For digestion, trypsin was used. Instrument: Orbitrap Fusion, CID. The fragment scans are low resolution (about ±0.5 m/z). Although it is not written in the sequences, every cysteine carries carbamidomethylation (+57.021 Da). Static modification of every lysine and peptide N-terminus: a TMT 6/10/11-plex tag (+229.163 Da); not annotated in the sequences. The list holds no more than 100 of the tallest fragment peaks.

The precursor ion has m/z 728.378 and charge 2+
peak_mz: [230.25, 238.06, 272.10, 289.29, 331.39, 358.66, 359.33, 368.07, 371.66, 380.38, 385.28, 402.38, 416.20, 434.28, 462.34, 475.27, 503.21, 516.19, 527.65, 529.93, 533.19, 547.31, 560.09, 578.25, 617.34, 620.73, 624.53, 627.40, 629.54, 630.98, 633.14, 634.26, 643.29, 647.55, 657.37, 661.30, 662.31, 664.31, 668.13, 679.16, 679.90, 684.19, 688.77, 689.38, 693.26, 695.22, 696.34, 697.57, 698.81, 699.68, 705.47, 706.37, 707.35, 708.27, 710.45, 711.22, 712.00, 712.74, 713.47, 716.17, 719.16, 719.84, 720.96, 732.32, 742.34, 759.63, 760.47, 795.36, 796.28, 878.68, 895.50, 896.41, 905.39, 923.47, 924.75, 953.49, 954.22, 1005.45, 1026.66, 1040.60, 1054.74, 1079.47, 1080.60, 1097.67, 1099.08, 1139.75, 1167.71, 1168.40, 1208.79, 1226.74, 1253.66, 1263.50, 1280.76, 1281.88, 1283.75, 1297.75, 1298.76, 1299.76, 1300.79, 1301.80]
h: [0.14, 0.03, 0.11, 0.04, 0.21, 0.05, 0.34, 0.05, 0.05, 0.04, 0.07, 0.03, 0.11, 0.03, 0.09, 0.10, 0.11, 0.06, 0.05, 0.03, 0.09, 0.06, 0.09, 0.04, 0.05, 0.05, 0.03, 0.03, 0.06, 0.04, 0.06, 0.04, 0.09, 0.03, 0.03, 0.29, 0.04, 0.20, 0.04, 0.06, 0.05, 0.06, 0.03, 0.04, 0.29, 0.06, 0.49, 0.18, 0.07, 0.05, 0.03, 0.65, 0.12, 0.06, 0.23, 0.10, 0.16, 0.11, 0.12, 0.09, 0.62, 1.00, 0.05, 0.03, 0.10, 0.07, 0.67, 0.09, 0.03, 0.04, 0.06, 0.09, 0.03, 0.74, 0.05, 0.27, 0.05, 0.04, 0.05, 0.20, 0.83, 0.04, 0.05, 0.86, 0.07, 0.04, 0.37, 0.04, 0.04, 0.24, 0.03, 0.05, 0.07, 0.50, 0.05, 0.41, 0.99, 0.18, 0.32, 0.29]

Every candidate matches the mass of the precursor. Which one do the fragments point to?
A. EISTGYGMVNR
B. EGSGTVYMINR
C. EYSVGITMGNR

Choice B (EGSGTVYMINR). How many b and y ions match? 6 for A, 19 for B and 8 for C.

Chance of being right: 99%
What each peak is: 289.29 (y2+), 331.39 (a1+), 359.33 (b1+), 385.28 (y3-NH3+), 402.38 (y3+), 416.20 (b2+), 475.27 (a3+), 503.21 (b3+), 533.19 (y4+), 643.29 (b5-H2O+), 661.30 (b5+), 662.31 (b5+ M+1), 696.34 (y5+), 719.84 (p-H2O++), 742.34 (b6-H2O+), 760.47 (b6+), 795.36 (y6+), 796.28 (y6+ M+1), 896.41 (y7+), 923.47 (b7+), 953.49 (y8+), 1040.60 (y9+), 1054.74 (b8+), 1080.60 (y10-NH3+), 1097.67 (y10+), 1167.71 (b9+), 1281.88 (b10+)